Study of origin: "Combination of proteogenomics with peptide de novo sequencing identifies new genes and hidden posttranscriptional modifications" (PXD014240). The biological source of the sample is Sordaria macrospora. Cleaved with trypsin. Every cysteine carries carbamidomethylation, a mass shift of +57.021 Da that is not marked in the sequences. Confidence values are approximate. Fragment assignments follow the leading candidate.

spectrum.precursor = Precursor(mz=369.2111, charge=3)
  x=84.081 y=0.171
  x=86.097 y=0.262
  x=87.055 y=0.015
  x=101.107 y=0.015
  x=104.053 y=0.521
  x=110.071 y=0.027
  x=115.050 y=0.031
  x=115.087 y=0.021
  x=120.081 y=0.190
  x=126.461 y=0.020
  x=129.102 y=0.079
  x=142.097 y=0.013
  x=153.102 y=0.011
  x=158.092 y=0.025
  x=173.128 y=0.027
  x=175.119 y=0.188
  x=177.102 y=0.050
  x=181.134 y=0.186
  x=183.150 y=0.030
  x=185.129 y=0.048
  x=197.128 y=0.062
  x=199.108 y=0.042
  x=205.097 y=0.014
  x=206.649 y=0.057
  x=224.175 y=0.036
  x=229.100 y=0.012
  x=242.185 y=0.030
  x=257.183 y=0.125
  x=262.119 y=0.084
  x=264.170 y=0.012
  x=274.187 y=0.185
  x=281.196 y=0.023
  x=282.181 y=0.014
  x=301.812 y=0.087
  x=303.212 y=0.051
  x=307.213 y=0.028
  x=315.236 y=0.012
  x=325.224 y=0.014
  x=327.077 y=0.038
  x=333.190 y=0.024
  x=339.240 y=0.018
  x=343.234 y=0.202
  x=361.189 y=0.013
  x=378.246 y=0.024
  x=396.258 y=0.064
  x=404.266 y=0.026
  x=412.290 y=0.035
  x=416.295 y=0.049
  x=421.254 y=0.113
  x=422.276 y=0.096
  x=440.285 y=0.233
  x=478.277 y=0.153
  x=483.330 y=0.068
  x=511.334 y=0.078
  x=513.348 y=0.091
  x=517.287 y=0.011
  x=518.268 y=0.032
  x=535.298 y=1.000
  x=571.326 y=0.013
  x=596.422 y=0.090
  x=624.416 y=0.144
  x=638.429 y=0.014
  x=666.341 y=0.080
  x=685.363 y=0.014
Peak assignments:
m/z 175.12: y1 +R
m/z 274.19: y2 +V
m/z 421.25: y3 +F
m/z 478.28: y4 +G
m/z 535.30: y5 +G
m/z 666.34: y6 +M
m/z 242.19: b2 +KI
m/z 343.23: b3 +T
m/z 440.29: b4 +P
m/z 571.33: b5 +M
m/z 685.36: b7 +GG
m/z 158.09: y1-NH3
m/z 518.27: y5-NH3
m/z 224.18: b2-H2O
m/z 325.22: b3-H2O
m/z 422.28: b4-H2O
m/z 101.11: a1
m/z 315.24: a3
m/z 412.29: a4
m/z 87.06: int(GG-CO)
m/z 115.05: int(GG)
m/z 177.10: int(GF-CO)
m/z 199.11: int(TP)
m/z 205.10: int(GF)
m/z 229.10: int(PM)
m/z 262.12: int(GGF)
m/z 361.19: int(GGFV)
m/z 84.08: immonium K-NH3
m/z 86.10: immonium L/I
m/z 104.05: immonium M
m/z 120.08: immonium F
Potential peptides: {"KITPMGGFVR": "99%"}
Modified residues: none; Molecular formula: C50H84N14O12S; Calculated mass: 1104.6114 Da; Error: +0.1 ppm; Matched intensity: 70%; Bonds covered: 8 of 9; From protein: Large ribosomal subunit protein uL3 (SMACR_04198, A0A8S8ZHN6); Residues: 305-314; Species: Sordaria macrospora